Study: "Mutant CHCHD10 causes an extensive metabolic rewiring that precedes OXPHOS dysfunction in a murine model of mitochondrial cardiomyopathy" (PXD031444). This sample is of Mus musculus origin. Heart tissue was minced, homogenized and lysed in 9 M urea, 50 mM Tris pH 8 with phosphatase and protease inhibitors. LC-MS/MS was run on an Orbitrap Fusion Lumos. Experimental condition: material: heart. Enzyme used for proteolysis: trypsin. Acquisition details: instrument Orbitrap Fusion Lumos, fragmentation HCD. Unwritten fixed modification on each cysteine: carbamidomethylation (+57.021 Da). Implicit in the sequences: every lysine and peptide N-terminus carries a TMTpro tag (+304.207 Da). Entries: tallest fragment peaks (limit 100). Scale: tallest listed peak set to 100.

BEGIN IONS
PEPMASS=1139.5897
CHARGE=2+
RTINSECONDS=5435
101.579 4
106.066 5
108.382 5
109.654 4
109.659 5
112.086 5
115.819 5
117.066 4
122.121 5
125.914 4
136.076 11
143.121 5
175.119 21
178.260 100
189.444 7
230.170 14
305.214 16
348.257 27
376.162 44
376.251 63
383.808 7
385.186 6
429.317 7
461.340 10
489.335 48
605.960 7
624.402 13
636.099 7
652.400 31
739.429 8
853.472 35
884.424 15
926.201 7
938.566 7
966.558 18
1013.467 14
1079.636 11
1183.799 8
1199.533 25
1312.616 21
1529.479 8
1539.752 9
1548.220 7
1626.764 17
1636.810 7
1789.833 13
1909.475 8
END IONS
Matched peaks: 175.119 is y1, 884.424 is y6, 1013.467 is y7, 1199.533 is y9, 1312.616 is y10, 1539.752 is y12, 1626.764 is y13, 1789.833 is y14, 376.251 is b1, 489.335 is b2, 652.400 is b3, 739.429 is b4, 853.472 is b5, 966.558 is b6, 1079.636 is b7, 376.162 is y2-NH3, 348.257 is a1, 461.340 is a2, 624.402 is a3, 938.566 is a6, 112.086 is Imm-R-NH3, 136.076 is Imm-Y, 305.214 is cleaved tag
Best match: ALYSNILGEENTYLW[Dioxidation]R [good, 90%]
Monoisotopic mass: 2277.1602 Da | Explained intensity: 66% | Protein: Solute carrier family 25 member 3 (Slc25a3, Q8VEM8) | Location: 141-156 | Protein's organism: Mus musculus | Stretches of unproven order: G8-E9, N11-W15